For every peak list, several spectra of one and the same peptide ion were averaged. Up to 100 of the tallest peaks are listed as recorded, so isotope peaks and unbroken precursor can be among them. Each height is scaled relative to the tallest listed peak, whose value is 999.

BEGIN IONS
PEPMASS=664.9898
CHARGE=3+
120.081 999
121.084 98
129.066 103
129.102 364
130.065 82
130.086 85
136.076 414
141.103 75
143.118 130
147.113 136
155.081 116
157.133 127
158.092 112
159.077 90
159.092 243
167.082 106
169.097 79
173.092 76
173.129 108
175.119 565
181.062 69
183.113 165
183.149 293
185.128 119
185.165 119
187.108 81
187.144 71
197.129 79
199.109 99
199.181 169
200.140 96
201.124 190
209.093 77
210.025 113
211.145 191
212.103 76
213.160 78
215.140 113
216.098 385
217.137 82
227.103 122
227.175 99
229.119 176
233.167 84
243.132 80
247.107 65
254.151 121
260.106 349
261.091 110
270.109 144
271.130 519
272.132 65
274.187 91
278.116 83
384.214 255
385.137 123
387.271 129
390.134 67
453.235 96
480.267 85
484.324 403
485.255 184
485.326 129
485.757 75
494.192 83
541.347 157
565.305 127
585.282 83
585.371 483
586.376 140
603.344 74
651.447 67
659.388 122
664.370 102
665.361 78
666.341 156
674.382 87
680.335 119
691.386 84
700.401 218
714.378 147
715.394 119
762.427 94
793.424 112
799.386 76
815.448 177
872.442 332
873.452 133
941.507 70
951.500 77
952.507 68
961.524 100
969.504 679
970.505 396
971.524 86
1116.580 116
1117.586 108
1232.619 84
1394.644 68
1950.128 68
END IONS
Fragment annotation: 175.119 -> y1 +R, 274.187 -> y2 +V, 387.271 -> y3 +I, 484.324 -> y4 +P, 585.371 -> y5 +T, 700.401 -> y6 +D, 872.442 -> y8 +GD, 969.504 -> y9 +P, 485.255 -> y9++, 1116.580 -> y10 +F, 1394.644 -> y12 +YD, 271.130 -> b2 +(fo)-EL, 384.214 -> b3 +L, 158.092 -> y1-NH3, 951.500 -> y9-H2O, 453.235 -> b4-H2O, 243.132 -> a2, 155.081 -> internal PG, 173.129 -> internal LS-CO, 183.113 -> internal LS-H2O, 183.149 -> internal PI-CO, 185.165 -> internal IV-CO, 199.109 -> internal TP, 199.181 -> internal LL-CO, 201.124 -> internal LS, 211.145 -> internal PI, 213.160 -> internal IV, 216.098 -> internal SQ, 227.175 -> internal LL, 270.109 -> internal PGD, 385.137 -> internal PGDD, 494.192 -> internal SQYD, 120.081 -> F immonium, 136.076 -> Y immonium, 121.084 -> F immonium iso1, 272.132 -> b2 iso1, 485.326 -> y4 iso1, 485.757 -> y9++ iso1, 586.376 -> y5 iso1, 873.452 -> y8 iso1, 952.507 -> y9-H2O iso1, 970.505 -> y9 iso1, 971.524 -> y9 iso2, 1117.586 -> y10 iso1
Call: (fo)-ELLSQYDFPGDDTPIVR (99%)
Formula: C89H133N21O31; Intensity explained: 60%

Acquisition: The sample was taken from Escherichia coli. Fragmentation was carried out by HCD.